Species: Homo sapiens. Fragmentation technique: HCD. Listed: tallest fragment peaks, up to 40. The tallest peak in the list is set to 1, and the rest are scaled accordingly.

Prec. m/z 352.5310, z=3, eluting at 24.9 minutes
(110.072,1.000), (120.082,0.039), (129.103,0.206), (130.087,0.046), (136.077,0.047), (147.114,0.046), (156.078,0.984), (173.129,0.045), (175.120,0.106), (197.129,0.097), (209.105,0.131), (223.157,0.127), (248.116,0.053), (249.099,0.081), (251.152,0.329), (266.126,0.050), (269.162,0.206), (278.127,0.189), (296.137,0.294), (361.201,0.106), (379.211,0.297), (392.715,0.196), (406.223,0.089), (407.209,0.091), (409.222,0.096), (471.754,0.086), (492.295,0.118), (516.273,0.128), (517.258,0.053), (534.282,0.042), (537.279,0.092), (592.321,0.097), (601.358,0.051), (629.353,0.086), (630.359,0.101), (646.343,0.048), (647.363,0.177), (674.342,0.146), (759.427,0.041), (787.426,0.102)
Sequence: ISAHLQHLH
Estimated probability: 99%
Alternative assignments: none
Modifications: none
Elemental formula: C47H74N16O12
Theoretical neutral mass: 1054.5672 Da
Mass error: +3.7 ppm
Bonds covered: 7 of 8
Source protein: Keratocan (KERA, O60938)
Residues: 280-288
Protein's organism: Homo sapiens
Observed mass: 1054.571 Da
Order not shown by the fragments: S2-A3
Explained peaks:
  156.078 y1
  269.162 y2
  406.223 y3
  534.282 y4
  647.363 y5
  392.715 y6^2+
  471.754 y8^2+
  409.222 b4
  787.426 b7
  251.152 y2-H2O
  516.273 y4-H2O
  517.258 y4-NH3
  173.129 a2
  759.427 a7
  209.105 internal AH
  266.126 internal QH
  278.127 internal SAH-H2O
  296.137 internal SAH
  379.211 internal HLQ
  492.295 internal LQHL
  110.072 imm(H)